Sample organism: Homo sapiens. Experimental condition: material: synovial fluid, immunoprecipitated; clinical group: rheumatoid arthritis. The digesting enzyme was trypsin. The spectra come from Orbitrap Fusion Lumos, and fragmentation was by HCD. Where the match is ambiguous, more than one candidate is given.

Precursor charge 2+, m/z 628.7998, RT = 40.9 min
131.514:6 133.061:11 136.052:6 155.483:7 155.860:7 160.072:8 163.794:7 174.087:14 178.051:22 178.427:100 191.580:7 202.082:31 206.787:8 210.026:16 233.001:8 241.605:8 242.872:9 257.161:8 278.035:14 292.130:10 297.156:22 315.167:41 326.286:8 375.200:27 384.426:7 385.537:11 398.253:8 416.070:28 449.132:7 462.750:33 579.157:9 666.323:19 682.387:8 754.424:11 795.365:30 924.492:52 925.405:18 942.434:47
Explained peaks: 133.061 y1 +N | 375.200 y3 +KN | 666.323 y5 +YQ | 795.365 y6 +E | 942.434 y7 +F | 202.082 b2 +NS | 315.167 b3 +L | 925.405 y7-NH3 | 297.156 b3-H2O | 174.087 a2
Candidate sequences:
- NSLFEYQKNN: high
Share of listed intensity explained: 37%
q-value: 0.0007
From protein: Fibrinogen alpha chain (FGA, P02671)
Protein positions: 90-99
Precursor neutral mass: 1255.585 Da